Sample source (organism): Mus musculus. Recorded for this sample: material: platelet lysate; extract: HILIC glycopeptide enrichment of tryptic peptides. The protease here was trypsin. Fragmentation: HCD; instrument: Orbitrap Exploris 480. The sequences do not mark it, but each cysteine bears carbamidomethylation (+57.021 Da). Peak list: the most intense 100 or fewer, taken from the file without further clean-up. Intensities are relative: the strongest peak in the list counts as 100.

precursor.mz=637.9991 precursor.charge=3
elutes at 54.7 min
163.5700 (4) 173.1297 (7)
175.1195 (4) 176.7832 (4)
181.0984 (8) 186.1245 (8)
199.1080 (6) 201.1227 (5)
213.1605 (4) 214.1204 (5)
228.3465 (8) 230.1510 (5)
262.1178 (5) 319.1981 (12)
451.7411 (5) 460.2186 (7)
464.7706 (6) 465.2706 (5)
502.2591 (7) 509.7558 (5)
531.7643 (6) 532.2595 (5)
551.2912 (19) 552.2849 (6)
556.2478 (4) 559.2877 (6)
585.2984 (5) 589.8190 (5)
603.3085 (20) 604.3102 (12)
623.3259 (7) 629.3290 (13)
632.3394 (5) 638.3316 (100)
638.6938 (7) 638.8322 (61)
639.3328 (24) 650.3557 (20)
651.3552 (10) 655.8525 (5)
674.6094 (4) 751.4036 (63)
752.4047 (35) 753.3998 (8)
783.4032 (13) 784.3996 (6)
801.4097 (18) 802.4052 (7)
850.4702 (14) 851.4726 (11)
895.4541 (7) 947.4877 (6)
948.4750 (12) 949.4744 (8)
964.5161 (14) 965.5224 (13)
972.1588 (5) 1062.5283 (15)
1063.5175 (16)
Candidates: {"TKSTGGAPTFNVTVTMTAK": "99%"}
Modifications: none; Molecular formula: C82H138N22O28S; Theoretical neutral mass: 1910.9772 Da; Error: -0.9 ppm; Bond coverage: 9 of 18; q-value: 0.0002; From protein: Profilin-1 (Pfn1, P62962); Protein's organism: Mus musculus; Precursor neutral mass: 1910.975 Da; Order taken from the database: T1-K2, S3-A7, P8-T9, T15-M16, T17-K19
Labelled peaks: 751.4036 (y7) | 752.4047 (y7 M+1) | 650.3557 (y6) | 603.3085 (b7) | 551.2912 (y5) | 801.4097 (b9) | 1062.5283 (b11) | 850.4702 (y8) | 964.5161 (y9) | 783.4032 (b9-H2O) | 965.5224 (y9 M+1) | 604.3102 (b7 M+1) | 948.4750 (b10) | 319.1981 (y3) | 851.4726 (y8 M+1) | 651.3552 (y6 M+1) | 949.4744 (b10 M+1) | 186.1245 (internal NV-CO) | 181.0984 (internal PT-H2O) | 460.2186 (internal PTFN) | 199.1080 (internal PT) | 531.7643 (b11²⁺) | 784.3996 (b9-H2O M+1) | 947.4877 (y9-NH3) | 559.2877 (internal PTFNV) | 632.3394 (y6-H2O) | 262.1178 (internal FN) | 585.2984 (b7-H2O) | 214.1204 (internal NV) | 201.1227 (y2-NH3) | 230.1510 (b2)